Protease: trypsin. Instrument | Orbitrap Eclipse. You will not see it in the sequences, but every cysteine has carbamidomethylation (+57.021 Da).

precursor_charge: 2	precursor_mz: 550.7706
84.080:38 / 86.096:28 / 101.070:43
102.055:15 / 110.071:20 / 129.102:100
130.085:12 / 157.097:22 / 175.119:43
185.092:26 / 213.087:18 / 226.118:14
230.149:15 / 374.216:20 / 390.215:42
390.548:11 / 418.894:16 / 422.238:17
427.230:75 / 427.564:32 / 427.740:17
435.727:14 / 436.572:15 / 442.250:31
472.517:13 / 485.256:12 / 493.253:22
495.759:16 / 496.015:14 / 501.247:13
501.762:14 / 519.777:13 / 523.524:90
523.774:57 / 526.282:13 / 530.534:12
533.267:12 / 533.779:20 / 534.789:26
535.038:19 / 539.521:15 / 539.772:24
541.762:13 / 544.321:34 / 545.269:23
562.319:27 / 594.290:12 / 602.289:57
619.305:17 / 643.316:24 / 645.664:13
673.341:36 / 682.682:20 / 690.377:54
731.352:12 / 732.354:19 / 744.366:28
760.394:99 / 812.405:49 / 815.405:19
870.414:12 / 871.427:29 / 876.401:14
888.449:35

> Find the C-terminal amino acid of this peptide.
Arginine, i.e. R.

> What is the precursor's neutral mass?
The value is 1099.527 Da, the product of (m/z − 1.00728) and 2.

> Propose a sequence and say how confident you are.
DPQSEGLAQR, probability 99%

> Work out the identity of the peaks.
imm(L/I) 86.096 | imm(Q) 101.070 | imm(E) 102.055 | y1 175.119 | a2 185.092 | b2 213.087 | y3 374.216 | y8-H2O^2 435.727 | y9^2 493.253 | parent-H2O^2 541.762 | y5 544.321 | y7 760.394 | y8-NH3 871.427 | y8 888.449